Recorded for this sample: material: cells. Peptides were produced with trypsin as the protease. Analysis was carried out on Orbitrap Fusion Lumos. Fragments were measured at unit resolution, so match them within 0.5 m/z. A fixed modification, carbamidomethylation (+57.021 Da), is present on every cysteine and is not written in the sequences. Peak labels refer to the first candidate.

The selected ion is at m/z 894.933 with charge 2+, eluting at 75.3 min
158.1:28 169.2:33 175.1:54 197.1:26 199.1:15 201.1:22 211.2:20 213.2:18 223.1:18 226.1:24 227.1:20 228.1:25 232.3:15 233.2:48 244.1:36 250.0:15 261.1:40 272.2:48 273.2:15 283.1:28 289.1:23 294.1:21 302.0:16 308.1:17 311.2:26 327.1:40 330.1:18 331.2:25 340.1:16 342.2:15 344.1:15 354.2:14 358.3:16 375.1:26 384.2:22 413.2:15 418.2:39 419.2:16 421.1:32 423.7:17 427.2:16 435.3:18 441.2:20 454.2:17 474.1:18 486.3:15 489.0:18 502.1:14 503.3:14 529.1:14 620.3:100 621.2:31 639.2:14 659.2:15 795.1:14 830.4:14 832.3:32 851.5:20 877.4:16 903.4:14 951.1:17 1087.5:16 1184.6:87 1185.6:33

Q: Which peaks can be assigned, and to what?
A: 175.1 y1+ +R, 435.3 y3+ +PY, 620.3 y5+ +GQ, 832.3 y7+ +PD, 903.4 y8+ +A, 1087.5 y10+ +AL, 1184.6 y11+ +P, 261.1 b2+ +M[Oxidation]L, 375.1 b3+ +N, 158.1 y1-NH3+, 418.2 y3-NH3+, 233.2 a2+, 621.2 y5+ isotope, 1185.6 y11+ isotope

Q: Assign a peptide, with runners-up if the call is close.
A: M[Oxidation]LNETPALAPDGQPYR (confident)

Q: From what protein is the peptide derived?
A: Aldose 1-epimerase (galM, P0A9C3), residues 1 to 16.

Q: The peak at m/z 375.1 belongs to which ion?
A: Peak at m/z 375.1, assigned b3+: the first 3 residues (MLN), charge 1+.